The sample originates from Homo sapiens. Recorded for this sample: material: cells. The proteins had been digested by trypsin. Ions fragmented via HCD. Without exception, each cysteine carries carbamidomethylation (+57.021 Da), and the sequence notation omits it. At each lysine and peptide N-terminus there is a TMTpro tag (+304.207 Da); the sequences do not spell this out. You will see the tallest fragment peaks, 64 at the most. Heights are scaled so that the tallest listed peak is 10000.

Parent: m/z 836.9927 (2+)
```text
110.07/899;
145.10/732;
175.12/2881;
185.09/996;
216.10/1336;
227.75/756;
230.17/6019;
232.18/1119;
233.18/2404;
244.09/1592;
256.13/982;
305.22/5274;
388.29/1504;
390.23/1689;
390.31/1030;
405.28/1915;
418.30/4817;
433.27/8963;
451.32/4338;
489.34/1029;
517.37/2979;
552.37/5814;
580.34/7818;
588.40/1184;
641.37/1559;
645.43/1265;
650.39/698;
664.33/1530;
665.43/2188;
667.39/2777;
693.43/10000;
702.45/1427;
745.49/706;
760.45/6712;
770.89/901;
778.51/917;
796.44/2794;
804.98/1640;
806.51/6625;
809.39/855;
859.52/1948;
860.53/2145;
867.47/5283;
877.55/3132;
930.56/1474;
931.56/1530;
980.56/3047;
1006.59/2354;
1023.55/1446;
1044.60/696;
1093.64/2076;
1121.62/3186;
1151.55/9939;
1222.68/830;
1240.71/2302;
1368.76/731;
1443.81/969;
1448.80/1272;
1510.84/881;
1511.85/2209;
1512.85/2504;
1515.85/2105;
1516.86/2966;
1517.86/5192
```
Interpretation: QFLLAEDTK
Estimated probability: 0.99
Calculated mass: 1671.9693 Da | Precursor error: +0.9 ppm | Bonds covered: 8 of 8 | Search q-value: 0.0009 | Protein match: Structural maintenance of chromosomes protein 2 (SMC2, O95347) | Location: 238-246 | Neutral mass: 1671.971 Da | Cleavage: one end was not made by the enzyme
Marked peaks:
```text
110.07/899 "none";
145.10/732 "none";
175.12/2881 "none";
185.09/996 "none";
216.10/1336 "none";
227.75/756 "none";
230.17/6019 "none";
232.18/1119 "none";
233.18/2404 "none";
244.09/1592 "none";
256.13/982 "none";
305.22/5274 "whole tag";
388.29/1504 "none";
390.23/1689 "none";
390.31/1030 "none";
405.28/1915 "a1";
418.30/4817 "none";
433.27/8963 "b1";
451.32/4338 "y1";
489.34/1029 "none";
517.37/2979 "none";
552.37/5814 "y2";
580.34/7818 "b2";
588.40/1184 "none";
641.37/1559 "none";
645.43/1265 "none";
650.39/698 "none";
664.33/1530 "none";
665.43/2188 "a3";
667.39/2777 "y3";
693.43/10000 "b3";
702.45/1427 "none";
745.49/706 "none";
760.45/6712 "none";
770.89/901 "none";
778.51/917 "a4";
796.44/2794 "y4";
804.98/1640 "none";
806.51/6625 "b4";
809.39/855 "none";
859.52/1948 "none";
860.53/2145 "b5-NH3";
867.47/5283 "y5";
877.55/3132 "b5";
930.56/1474 "none";
931.56/1530 "none";
980.56/3047 "y6";
1006.59/2354 "b6";
1023.55/1446 "none";
1044.60/696 "none";
1093.64/2076 "y7";
1121.62/3186 "b7";
1151.55/9939 "none";
1222.68/830 "none";
1240.71/2302 "y8";
1368.76/731 "none";
1443.81/969 "none";
1448.80/1272 "none";
1510.84/881 "none";
1511.85/2209 "none";
1512.85/2504 "none";
1515.85/2105 "none";
1516.86/2966 "none";
1517.86/5192 "none"
```